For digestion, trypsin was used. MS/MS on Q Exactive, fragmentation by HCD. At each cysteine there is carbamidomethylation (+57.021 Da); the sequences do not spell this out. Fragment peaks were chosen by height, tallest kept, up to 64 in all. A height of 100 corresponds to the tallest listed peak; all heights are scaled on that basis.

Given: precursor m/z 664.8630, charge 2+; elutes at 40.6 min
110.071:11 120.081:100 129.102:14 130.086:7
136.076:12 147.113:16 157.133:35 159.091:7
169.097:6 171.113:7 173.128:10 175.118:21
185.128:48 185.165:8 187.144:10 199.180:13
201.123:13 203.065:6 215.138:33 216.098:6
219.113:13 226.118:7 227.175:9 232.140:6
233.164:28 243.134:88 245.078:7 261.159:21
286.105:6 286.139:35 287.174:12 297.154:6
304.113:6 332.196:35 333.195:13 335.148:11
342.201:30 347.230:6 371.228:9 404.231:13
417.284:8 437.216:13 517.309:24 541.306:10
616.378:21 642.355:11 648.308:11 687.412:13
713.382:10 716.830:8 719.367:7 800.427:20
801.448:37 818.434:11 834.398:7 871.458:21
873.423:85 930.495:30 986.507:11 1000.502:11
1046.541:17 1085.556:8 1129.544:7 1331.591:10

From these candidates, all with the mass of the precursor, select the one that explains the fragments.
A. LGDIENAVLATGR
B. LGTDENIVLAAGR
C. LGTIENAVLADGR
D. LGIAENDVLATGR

Option A, LGDIENAVLATGR. Matched b and y ions: 10 for A, 3 for B, 3 for C and 7 for D.

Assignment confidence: 99%
Fragment ions: y1 at 175.118 | y2 at 232.140 | y4 at 404.231 | y5 at 517.309 | y6 at 616.378 | y7 at 687.412 | y8 at 801.448 | y9 at 930.495 | b2 at 171.113 | b3 at 286.139